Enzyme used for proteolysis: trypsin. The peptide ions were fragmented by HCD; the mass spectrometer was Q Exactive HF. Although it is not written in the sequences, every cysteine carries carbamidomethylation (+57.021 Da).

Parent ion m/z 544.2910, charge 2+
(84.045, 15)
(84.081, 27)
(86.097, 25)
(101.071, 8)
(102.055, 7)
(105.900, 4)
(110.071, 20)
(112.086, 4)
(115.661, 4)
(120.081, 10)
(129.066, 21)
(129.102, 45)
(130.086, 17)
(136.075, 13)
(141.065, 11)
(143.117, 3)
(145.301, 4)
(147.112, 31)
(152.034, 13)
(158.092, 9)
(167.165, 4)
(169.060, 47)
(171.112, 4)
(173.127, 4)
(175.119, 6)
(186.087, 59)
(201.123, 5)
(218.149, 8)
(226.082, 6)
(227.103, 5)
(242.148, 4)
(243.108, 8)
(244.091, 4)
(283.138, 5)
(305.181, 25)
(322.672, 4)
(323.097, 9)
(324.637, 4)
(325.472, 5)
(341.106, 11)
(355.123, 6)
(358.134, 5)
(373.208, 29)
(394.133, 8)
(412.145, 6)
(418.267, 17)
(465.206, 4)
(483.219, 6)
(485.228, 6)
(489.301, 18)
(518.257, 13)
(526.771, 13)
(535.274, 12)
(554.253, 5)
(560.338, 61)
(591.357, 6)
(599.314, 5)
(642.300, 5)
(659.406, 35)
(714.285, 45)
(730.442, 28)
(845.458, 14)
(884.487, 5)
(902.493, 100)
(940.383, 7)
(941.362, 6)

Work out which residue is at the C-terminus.
That is lysine (K).

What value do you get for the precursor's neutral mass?
It is 1086.567 Da, since (m/z − 1.00728) × 2 gives that value.

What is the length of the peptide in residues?
Peptide length = 12 residues.

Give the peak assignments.
902.493 is y10, 560.338 is y6, 186.087 is b2, 169.060 is b2-NH3, 129.102 is y1-H2O, 659.406 is y7, 147.112 is y1, 730.442 is y8, 84.081 is imm(K-NH3), 305.181 is y3, 86.097 is imm(L/I), 489.301 is y5, 418.267 is y4, 130.086 is y1-NH3, 84.045 is imm(Q-NH3), 341.106 is b4-NH3, 158.092 is a2, 243.108 is b3, 101.071 is imm(Q), 218.149 is y2, 412.145 is b5-NH3, 226.082 is b3-NH3, 201.123 is y2-NH3, 884.487 is y10-H2O, 358.134 is b4, 244.091 is GDA internal, 242.148 is AVA internal, 171.112 is AV internal, 143.117 is AV-CO internal

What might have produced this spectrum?
1) GQGDAVAALSAK	confident